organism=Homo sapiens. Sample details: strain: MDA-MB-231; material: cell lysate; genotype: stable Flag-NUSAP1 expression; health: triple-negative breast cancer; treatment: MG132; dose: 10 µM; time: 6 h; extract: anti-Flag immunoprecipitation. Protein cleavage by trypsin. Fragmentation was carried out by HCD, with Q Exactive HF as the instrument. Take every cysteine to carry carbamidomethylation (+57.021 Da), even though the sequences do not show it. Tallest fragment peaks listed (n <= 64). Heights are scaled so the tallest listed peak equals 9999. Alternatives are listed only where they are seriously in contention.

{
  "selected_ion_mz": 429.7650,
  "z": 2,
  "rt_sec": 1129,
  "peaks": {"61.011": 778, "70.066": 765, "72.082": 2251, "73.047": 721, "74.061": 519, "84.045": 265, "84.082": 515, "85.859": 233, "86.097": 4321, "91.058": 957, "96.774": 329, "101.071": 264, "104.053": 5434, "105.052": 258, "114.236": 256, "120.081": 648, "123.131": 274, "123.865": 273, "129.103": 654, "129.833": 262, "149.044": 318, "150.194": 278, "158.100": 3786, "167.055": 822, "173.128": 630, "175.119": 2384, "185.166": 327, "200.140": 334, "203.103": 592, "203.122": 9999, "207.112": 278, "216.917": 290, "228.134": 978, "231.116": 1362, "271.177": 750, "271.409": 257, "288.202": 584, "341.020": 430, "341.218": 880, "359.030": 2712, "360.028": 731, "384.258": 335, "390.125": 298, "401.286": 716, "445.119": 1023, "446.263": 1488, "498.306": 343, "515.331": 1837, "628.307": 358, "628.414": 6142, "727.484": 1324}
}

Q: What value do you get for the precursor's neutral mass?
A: That works out to 857.515 Da: (m/z − 1.00728) × 2.

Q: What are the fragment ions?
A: 175.119 (y_1), 288.202 (y_2), 401.286 (y_3), 515.331 (y_4), 628.414 (y_5), 727.484 (y_6), 231.116 (b_2), 271.177 (y_2-NH3), 384.258 (y_3-NH3), 498.306 (y_4-NH3), 203.122 (a_2), 200.140 (int(LN-CO)), 228.134 (int(LN)), 341.218 (int(LNL)), 72.082 (Imm-V), 86.097 (Imm-L/I), 104.053 (Imm-M)

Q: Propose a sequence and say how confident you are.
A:
* MVLNLLR | 0.99

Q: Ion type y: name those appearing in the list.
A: y1, y2, y3, y4, y5 and y6.

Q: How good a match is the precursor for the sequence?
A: That is an error of -0.3 ppm, since the calculated m/z is 429.7651.

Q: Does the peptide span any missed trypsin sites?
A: No missed sites.

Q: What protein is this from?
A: Exosome RNA helicase MTR4 (MTREX, P42285), residues 569 to 575.